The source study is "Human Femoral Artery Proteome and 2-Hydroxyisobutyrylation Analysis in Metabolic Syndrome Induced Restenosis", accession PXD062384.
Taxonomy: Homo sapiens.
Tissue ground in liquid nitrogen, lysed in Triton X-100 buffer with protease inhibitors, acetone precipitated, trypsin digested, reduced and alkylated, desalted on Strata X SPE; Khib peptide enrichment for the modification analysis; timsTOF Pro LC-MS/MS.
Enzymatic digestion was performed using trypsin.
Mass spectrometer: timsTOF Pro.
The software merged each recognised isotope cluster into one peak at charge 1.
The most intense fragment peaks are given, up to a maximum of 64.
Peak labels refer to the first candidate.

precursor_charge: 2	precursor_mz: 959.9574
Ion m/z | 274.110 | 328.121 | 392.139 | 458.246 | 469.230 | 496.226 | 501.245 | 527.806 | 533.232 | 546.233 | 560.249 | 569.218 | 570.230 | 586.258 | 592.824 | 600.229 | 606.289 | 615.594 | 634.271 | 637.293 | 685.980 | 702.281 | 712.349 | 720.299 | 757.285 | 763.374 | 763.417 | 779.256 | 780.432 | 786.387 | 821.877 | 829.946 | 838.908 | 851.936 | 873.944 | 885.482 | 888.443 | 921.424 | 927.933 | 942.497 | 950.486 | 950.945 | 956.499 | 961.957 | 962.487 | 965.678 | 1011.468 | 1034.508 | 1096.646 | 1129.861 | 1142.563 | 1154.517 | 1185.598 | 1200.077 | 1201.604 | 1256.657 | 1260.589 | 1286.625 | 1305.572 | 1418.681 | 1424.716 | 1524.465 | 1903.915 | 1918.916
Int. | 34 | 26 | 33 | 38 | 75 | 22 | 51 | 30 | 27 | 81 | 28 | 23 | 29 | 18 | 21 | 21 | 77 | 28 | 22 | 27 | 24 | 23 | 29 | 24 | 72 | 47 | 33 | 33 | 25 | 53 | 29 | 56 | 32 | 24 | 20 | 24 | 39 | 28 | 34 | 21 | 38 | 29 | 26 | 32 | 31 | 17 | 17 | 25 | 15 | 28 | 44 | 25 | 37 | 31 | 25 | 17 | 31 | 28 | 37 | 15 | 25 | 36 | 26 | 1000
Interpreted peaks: 501.245 is y3, 885.482 is y7, 1286.625 is y11, 712.349 is y12(2+), 496.226 is b5, 720.299 is b7, 1305.572 is b13, 1418.681 is b14, 950.945 is precursor-18(2+), 1918.916 is precursor
Ranking:
- SGFGFHSAQDSALLYYR (0.55)
Measured neutral mass: 1917.900 Da